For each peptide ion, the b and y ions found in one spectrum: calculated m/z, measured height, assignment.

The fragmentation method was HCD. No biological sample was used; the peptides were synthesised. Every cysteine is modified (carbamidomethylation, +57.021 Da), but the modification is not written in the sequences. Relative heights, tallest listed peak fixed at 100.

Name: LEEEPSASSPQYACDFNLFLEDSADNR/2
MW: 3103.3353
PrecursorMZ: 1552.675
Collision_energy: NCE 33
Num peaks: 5
175.119 34 y1+
289.162 100 y2+
562.258 86 y5+
806.328 47 y7+
1066.480 75 y9+

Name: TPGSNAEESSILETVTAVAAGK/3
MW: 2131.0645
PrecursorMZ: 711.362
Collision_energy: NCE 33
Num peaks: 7
147.113 25 y1+
199.108 13 b2+
204.134 9 y2+
343.161 29 b4+
528.241 15 b6+
1073.475 100 b11+
1186.559 75 b12+

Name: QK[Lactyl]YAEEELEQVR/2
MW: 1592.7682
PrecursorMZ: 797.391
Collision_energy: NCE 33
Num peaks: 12
175.119 33 y1+
274.187 5 y2+
329.182 26 b2+
402.246 15 y3+
492.245 6 b3+
531.289 12 y4+
644.373 22 y5+
773.415 27 y6+
902.458 45 y7+
1031.500 39 y8+
1102.537 72 y9+
1265.601 100 y10+

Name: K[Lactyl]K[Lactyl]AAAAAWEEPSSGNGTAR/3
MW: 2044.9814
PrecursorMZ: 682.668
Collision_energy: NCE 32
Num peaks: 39
175.119 6 y1+
201.123 6 b2++
202.616 1 y4++
246.156 4 y2+
259.638 1 y5++
272.160 2 b4++
307.679 1 b5++
331.664 1 y7++
343.198 5 b6++
347.204 2 y3+
378.716 3 b7++
401.239 7 b2+
404.225 7 y4+
423.707 41 y9++
471.756 7 b8++
472.277 9 b3+
488.228 1 y10++
518.268 3 y5+
536.277 1 b9++
543.314 9 b4+
575.290 12 y6+
600.798 1 b10++
614.351 12 b5+
649.325 1 b11++
662.322 17 y7+
685.388 21 b6+
736.357 1 b13++
749.354 19 y8+
752.345 1 y15++
756.425 51 b7+
846.406 100 y9+
936.442 1 b18++
942.504 10 b8+
975.449 16 y10+
1071.547 2 b9+
1104.492 8 y11+
1200.589 2 b10+
1290.571 1 y12+
1361.608 1 y13+

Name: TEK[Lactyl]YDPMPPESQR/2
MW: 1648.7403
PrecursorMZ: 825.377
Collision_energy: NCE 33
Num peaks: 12
175.119 10 y1+
231.098 5 b2+
357.182 4 y6++
390.210 7 y3+
431.214 20 b3+
616.305 4 y5+
713.358 54 y6+
844.398 4 y7+
941.451 100 y8+
1056.478 16 y9+
1219.541 14 y10+
1419.657 3 y11+

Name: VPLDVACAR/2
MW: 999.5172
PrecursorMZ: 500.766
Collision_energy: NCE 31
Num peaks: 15
175.119 17 y1+
197.128 28 b2+
239.116 4 y4++
246.156 5 y2+
310.213 2 b3+
402.705 2 y7++
425.239 10 b4+
451.232 83 y8++
477.224 39 y4+
524.308 1 b5+
576.292 32 y5+
595.345 1 b6+
691.319 100 y6+
804.403 55 y7+
901.456 17 y8+

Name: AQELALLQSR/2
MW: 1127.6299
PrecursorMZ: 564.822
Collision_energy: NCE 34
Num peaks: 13
175.119 18 y1+
200.103 55 b2+
262.151 9 y2+
329.146 29 b3+
390.210 16 y3+
442.230 5 b4+
503.294 30 y4+
513.267 2 b5+
616.378 41 y5+
626.351 1 b6+
687.415 71 y6+
800.499 54 y7+
929.541 100 y8+